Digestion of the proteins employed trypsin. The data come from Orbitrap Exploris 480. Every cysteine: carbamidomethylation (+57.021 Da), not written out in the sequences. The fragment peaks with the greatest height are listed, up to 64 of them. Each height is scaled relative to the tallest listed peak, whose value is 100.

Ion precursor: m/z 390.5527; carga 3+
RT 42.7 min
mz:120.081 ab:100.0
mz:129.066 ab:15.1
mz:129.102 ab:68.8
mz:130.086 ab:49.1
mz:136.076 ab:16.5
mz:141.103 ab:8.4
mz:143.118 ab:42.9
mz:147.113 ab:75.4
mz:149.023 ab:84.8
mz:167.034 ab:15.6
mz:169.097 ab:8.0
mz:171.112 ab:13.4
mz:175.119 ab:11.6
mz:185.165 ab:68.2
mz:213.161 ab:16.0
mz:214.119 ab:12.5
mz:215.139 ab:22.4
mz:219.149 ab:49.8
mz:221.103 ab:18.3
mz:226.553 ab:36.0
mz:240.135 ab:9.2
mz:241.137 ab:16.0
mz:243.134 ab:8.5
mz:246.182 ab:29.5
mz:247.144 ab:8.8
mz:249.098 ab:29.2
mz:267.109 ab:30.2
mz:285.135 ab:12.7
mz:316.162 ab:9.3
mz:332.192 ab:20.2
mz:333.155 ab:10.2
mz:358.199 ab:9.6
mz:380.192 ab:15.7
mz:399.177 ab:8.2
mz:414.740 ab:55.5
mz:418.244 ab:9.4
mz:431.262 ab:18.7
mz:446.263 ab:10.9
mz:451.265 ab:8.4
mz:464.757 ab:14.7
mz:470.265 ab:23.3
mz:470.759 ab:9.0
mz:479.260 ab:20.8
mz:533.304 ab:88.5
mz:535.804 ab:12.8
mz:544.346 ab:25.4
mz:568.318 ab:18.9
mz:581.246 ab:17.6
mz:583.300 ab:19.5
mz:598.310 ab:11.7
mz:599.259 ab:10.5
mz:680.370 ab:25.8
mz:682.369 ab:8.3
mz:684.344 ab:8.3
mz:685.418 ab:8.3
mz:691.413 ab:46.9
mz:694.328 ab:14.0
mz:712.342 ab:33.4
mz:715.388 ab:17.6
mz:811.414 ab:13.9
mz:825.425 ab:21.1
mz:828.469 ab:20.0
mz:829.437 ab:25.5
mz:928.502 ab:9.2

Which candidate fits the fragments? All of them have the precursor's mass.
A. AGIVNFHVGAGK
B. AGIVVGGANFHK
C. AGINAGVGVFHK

A - AGIVNFHVGAGK.

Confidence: confident
Fragment matches: imm(F) = 120.08, b2 = 129.07, y1-H2O = 129.10, y1-NH3 = 130.09, y1 = 147.11, y4 = 332.19, y7++ = 358.20, internal NFH = 399.18, y5 = 431.26, y9++ = 464.76, y6 = 568.32, y7 = 715.39, y8 = 829.44, y9 = 928.50
Likely interfering peptide: VIEHFANIVK, 3+, precursor 390.56. Ions: b2 = 213.16, y2 = 246.18, b4 = 479.26, y5 = 544.35, y6 = 691.41, b7 = 811.41, y7 = 828.47